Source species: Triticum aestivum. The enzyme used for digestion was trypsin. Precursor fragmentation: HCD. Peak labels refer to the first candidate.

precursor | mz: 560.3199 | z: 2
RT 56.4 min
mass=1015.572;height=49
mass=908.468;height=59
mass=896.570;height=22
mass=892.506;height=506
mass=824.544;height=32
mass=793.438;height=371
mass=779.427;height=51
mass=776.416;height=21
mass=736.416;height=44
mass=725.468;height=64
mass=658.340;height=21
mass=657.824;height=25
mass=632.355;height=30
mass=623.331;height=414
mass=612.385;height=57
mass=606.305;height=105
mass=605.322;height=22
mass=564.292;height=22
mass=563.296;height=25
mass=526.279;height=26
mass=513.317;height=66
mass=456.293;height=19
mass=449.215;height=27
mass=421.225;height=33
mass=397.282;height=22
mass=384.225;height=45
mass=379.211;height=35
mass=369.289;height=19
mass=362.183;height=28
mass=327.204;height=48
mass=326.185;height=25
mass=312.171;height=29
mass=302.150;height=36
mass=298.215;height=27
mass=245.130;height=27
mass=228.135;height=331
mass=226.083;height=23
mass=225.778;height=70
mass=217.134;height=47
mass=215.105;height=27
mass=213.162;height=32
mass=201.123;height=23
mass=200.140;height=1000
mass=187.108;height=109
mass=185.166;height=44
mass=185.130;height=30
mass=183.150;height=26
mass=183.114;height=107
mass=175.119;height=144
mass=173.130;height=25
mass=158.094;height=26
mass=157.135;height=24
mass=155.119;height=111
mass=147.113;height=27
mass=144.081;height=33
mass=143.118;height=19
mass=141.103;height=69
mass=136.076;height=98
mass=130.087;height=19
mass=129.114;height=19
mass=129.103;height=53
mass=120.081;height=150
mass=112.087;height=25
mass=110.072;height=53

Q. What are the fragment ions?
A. 175.119 -> y1 +R | 379.211 -> y3 +GF | 526.279 -> y4 +F | 623.331 -> y5 +P | 312.171 -> y5++ | 736.416 -> y6 +I | 793.438 -> y7 +G | 892.506 -> y8 +V | 228.135 -> b2 +NI | 327.204 -> b3 +V | 384.225 -> b4 +G | 158.094 -> y1-NH3 | 362.183 -> y3-NH3 | 606.305 -> y5-NH3 | 776.416 -> y7-NH3 | 200.140 -> a2 | 185.166 -> internal IV-CO | 213.162 -> internal IV | 217.134 -> internal PF-CO | 245.130 -> internal PF | 302.150 -> internal PFG | 112.087 -> imm. R-NH3 | 120.081 -> imm. F | 129.114 -> imm. R

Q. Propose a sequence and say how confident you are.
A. NIVGIPFGFR
Match confidence: 0.99

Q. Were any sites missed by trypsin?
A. Zero.

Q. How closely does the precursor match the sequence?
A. theoretical_mz=560.3191; error=+1.4 ppm.

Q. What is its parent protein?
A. ATP-dependent 6-phosphofructokinase (LOC123149986, A0A3B6R951), residues 204 to 213; number of other genes with the same peptide: 2.